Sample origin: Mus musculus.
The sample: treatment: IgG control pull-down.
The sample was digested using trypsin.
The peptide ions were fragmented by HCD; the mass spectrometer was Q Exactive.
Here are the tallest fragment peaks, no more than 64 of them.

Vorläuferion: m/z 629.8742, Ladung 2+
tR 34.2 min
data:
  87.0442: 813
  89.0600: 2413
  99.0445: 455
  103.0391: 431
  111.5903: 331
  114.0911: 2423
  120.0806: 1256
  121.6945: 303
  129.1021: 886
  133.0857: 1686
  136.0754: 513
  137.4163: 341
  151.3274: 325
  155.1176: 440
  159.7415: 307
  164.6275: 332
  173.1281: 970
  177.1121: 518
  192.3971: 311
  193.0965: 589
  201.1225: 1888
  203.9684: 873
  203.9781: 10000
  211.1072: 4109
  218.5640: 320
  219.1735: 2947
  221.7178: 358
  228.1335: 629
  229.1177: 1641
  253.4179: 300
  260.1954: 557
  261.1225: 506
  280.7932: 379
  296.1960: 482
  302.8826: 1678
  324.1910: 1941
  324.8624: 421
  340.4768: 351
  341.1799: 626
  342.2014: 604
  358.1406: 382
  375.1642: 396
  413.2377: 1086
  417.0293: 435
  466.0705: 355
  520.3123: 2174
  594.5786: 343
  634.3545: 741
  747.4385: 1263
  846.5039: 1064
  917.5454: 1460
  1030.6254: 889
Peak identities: 260.20 = y2 | 520.31 = y4 | 634.35 = y5 | 747.44 = y6 | 846.50 = y7 | 917.55 = y8 | 1030.63 = y9 | 229.12 = b2 | 342.20 = b3 | 413.24 = b4 | 129.10 = y1-H2O | 211.11 = b2-H2O | 324.19 = b3-H2O | 114.09 = a1 | 201.12 = a2 | 375.16 = internal NPY | 136.08 = Y immonium
Putative IDs:
- [Acetyl]-VSLAVLNPYIK: 85%
PTMs: acetylation on the N-terminus; Formula: C60H99N13O16; Precursor mass error: +0.5 ppm; Explained intensity: 42%; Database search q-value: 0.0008; Source protein: ATP synthase peripheral stalk subunit OSCP, mitochondrial (Atp5po, Q9DB20); Taxon: Mus musculus